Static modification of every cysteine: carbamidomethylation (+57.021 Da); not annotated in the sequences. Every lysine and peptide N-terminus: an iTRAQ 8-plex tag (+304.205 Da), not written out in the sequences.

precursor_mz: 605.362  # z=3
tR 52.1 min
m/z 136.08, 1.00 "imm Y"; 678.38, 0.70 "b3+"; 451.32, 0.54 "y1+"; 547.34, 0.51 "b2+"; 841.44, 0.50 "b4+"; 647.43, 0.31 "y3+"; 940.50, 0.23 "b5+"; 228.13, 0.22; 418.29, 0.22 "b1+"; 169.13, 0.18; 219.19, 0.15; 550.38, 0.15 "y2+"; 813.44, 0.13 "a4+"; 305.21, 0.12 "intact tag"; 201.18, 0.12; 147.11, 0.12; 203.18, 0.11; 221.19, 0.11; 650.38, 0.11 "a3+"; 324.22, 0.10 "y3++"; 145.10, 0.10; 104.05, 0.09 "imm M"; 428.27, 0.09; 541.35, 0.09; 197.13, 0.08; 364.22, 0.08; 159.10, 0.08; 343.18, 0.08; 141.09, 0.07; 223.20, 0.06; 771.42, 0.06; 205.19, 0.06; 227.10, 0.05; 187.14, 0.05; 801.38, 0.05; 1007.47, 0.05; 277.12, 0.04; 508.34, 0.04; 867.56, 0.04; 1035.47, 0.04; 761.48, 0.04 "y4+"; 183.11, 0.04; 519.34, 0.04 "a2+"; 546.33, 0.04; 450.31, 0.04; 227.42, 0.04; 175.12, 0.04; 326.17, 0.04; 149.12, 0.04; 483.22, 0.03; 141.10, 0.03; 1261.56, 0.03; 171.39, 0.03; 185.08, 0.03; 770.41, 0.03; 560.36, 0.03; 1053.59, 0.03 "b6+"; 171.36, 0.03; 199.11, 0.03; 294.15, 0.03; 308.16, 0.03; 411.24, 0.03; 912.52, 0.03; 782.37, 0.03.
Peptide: LEMYVLNPVK (0.99)
PTMs: only the fixed ones
Chemical formula: C70[13C]14H140N18[15N]2O21S
Share of listed intensity explained: 62%
Bonds covered: 9 of 9
Source protein: Microtubule associated protein 1B (MAP1B, A0A452EI94)
Location: 420-429
Protein's organism: Capra hircus
Neutral mass: 1813.064 Da

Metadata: The sample originates from Capra hircus. Sample details: strain: Anhui white goat; material: ovary; itraq mix: prepubertal and pubertal ovaries. enzyme=trypsin. Acquired on Q Exactive HF.